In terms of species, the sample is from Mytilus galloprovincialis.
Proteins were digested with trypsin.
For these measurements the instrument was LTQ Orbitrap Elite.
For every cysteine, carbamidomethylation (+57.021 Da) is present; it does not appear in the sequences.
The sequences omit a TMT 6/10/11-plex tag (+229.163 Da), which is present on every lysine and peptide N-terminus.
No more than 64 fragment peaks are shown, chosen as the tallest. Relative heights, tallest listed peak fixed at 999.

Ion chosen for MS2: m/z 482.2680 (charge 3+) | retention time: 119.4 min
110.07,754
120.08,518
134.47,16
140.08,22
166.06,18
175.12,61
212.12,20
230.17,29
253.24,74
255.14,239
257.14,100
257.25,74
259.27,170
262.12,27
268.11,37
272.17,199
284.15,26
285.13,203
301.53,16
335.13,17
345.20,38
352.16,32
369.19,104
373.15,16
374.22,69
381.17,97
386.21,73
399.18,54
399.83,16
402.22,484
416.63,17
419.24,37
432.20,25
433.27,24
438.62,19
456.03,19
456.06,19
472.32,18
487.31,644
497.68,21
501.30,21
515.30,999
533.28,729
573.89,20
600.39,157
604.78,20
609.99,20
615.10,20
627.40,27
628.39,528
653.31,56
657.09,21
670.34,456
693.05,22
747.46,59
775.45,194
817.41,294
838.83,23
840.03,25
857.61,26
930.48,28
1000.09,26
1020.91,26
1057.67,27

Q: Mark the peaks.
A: {"y1 +R": 175.12, "y2 +P": 272.17, "y3 +N": 386.21, "y4 +F": 533.28, "y5 +H": 670.34, "y6 +F": 817.41, "b1 +D": 345.20, "b2 +G": 402.22, "b3 +I": 515.30, "b4 +I": 628.39, "b5 +F": 775.45, "y2-NH3": 255.14, "y3-NH3": 369.19, "y5-NH3": 653.31, "a2": 374.22, "a3": 487.31, "a4": 600.39, "a5": 747.46, "internal-FH-CO": 257.14, "internal-FN": 262.12, "internal-FH": 285.13, "internal-HFN": 399.18, "internal-FHF": 432.20, "H immonium": 110.07, "F immonium": 120.08, "intact tag": 230.17}

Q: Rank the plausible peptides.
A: DGIIFHFNPR [99%]

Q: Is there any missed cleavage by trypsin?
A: It has none.

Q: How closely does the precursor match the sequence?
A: Calculated m/z: 482.2681; error: -0.3 ppm.